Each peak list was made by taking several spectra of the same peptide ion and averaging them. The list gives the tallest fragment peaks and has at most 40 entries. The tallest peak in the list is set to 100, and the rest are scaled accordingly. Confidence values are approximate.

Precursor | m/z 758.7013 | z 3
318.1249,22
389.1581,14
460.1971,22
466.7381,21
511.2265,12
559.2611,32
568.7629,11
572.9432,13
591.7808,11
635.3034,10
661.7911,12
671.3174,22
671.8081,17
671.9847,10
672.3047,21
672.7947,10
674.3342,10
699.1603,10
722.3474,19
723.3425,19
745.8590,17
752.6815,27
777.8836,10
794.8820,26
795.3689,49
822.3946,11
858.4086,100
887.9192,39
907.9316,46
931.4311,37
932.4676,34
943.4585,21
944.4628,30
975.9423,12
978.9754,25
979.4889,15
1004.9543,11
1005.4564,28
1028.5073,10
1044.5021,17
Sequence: STEAAVPEHFLC(+57.02)PISSEIMR
Match probability: 0.90
Lower-ranked matches: nothing close
Formula: C98H156N26O32S2
Bonds covered: 8 of 19
Order not shown by the fragments: S1-E3, P7-L11, P13-I14, S16-R20
Ion assignments:
* 318.12 = b3
* 389.16 = b4
* 460.20 = b5
* 466.74 = y8++
* 511.23 = int. PEHF
* 559.26 = b6
* 591.78 = b11++
* 635.30 = y5
* 671.81 = b12++
* 672.30 = b12++ iso1
* 672.79 = b12++ iso2
* 722.35 = y6
* 752.68 = precursor-H2O+++
* 858.41 = y14++
* 907.93 = y15++
* 932.47 = y8
* 943.46 = y16++
* 975.94 = b18-H2O++
* 978.98 = y17++
* 979.49 = y17++ iso1

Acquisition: The sample material stems from Zea mays. Fragmented by CID.